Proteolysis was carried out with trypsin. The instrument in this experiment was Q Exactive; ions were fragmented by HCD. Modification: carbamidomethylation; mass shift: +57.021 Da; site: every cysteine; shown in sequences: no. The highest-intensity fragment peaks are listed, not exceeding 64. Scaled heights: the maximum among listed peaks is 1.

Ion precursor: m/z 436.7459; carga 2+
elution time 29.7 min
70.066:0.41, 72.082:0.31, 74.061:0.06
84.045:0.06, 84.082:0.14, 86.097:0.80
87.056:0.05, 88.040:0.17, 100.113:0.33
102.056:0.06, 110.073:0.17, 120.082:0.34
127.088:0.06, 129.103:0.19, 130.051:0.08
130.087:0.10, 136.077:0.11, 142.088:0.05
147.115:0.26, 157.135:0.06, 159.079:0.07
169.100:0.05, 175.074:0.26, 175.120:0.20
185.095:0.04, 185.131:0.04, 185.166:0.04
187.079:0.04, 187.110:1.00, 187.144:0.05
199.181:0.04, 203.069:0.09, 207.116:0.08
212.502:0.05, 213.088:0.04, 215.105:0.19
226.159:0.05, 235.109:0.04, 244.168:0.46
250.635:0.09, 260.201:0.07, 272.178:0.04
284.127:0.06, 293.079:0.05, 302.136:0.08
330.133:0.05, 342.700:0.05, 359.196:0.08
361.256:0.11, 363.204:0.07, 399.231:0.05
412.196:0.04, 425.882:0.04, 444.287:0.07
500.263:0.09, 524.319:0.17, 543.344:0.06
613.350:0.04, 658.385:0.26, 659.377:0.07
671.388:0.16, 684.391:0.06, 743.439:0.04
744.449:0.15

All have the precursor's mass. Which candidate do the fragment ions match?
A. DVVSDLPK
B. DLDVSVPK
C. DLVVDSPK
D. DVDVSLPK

Answer: D

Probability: 98%
Assigned peaks:
mz,ion
70.066,imm(P)
72.082,imm(V)
84.082,imm(K-NH3)
86.097,imm(L/I)
88.040,a_1
129.103,y_1-H2O
130.087,y_1-NH3
147.115,y_1
187.110,a_2
215.105,b_2
226.159,y_2-H2O
244.168,y_2
272.178,y_5^2+
302.136,a_3
330.133,b_3
444.287,y_4
658.385,y_6